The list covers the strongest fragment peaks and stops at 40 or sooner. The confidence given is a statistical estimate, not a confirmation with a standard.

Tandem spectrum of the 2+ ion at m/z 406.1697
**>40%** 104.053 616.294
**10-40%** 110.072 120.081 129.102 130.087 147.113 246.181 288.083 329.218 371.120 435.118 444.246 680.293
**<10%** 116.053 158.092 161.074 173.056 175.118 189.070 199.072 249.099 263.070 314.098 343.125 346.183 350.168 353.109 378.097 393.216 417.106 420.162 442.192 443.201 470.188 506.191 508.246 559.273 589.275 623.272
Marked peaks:
| m/z | ion |
|---|---|
| 104.05 | M immonium |
| 616.29 | y6-CH4SO+ |
| 680.29 | y6+ |
| 288.08 | GDD internal |
| 129.10 | y1-H2O+ |
| 147.11 | y1+ |
| 246.18 | y2+ |
| 444.25 | y4-CH4SO+ |
| 130.09 | y1-NH3+ |
| 435.12 | GDDM[Oxidation] internal |
| 329.22 | y3-CH4SO+ |
| 508.25 | y4+ |
| 559.27 | y5-CH4SO+ |
| 393.22 | y3+ |
| 263.07 | DM[Oxidation] internal |
| 378.10 | DDM[Oxidation] internal |
| 173.06 | GD internal |
| 189.07 | b2+ |
| 161.07 | a2+ |
| 623.27 | y5+ |
First choice: MGDDM[Oxidation]VK
How sure: high, 99%
Theoretical neutral mass: 810.3252 Da
Intensity explained: 74%
Bonds covered: 6 of 6
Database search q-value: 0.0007
Measured neutral mass: 810.325 Da
Termini: one end was not made by the enzyme

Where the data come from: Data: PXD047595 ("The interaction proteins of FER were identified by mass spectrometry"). Source species: Arabidopsis thaliana. Immunoprecipitation-mass spectrometry was used to identify proteins interacting with the receptor-like kinase FERONIA in Arabidopsis, using FER-GFP transgenic plants. A control pull-down was compared with FER-GFP pull-downs at 0 h and 6 h. Digestion enzyme: trypsin. The peptide ions were fragmented by HCD; the mass spectrometer was Q Exactive Plus.